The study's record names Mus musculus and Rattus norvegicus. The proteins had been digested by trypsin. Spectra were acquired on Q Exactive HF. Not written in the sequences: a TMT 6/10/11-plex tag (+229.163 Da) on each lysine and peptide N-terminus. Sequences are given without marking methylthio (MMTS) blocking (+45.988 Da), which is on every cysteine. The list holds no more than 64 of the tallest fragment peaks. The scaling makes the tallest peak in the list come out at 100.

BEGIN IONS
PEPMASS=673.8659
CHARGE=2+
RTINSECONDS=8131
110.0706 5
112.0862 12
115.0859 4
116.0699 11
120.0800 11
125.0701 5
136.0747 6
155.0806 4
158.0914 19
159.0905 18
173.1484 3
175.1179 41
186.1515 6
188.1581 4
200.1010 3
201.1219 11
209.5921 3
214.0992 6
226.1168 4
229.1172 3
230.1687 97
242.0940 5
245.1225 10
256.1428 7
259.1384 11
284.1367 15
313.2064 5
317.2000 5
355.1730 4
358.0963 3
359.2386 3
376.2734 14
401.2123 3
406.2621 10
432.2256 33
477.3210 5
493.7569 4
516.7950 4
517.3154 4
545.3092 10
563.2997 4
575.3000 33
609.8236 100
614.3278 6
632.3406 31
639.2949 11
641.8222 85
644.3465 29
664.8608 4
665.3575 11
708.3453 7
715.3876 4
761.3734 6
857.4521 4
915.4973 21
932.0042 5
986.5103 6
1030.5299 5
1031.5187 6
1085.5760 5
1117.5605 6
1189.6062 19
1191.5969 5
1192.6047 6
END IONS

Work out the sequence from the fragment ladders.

Neutral precursor mass: 1345.717 Da, from m/z 673.8659 at charge 2+.

The y ions, taken from the C-terminus, build up from water plus a proton (19.018):
y1 175.1179: +156.1001 = R
y(n) 715.3876: +540.2697 = a gap that this step does not resolve
y(n) 915.4973: +200.1097 = a gap that fits L/I + S, or T + V (order open)
y(n) 1030.5299: +115.0326 = D
From the last y ion up to MH+: 316.19 = S with the terminal +229.16

b series (read from the N-terminus; start 1.007, a proton):
b1 317.2000: +316.1927 = S with the terminal +229.16
b2 432.2256: +115.0256 = D
b3 545.3092: +113.0836 = L/I
b4 632.3406: +87.0314 = S
b(n) 986.5103: +354.1697 = a gap that this step does not resolve
b(n) 1085.5760: +99.0657 = V
MH+ less water exceeds the last b ion by 243.14, corresponding to a gap that fits R + S (order open)

Across the two ladders, b 1085.5760 to the complement of y 175.1179: 87.04 = S

These singly charged ions give only part of the sequence: SDLS(354.1697 Da)VSR. L stands for leucine or isoleucine, which have the same mass.

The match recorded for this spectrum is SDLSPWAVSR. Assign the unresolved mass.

354.1697 = PWA (calculated 354.169)
The peptide's calculated mass is 1345.719 Da.

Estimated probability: 0.99
Identified fragments: 230.1687 cleaved tag, 175.1179 y(1), 432.2256 b(2), 632.3406 b(4), 915.4973 y(8), 158.0914 y(1)-NH3, 159.0905 imm(W), 112.0862 imm(R-NH3), 245.1225 y(2)-NH3, 545.3092 b(3), 986.5103 b(7), 614.3278 b(4)-H2O, 1085.5760 b(8), 1030.5299 y(9), 317.2000 b(1), 715.3876 y(6), 664.8608 precursor-H2O++, 355.1730 int PWA, 517.3154 a(3)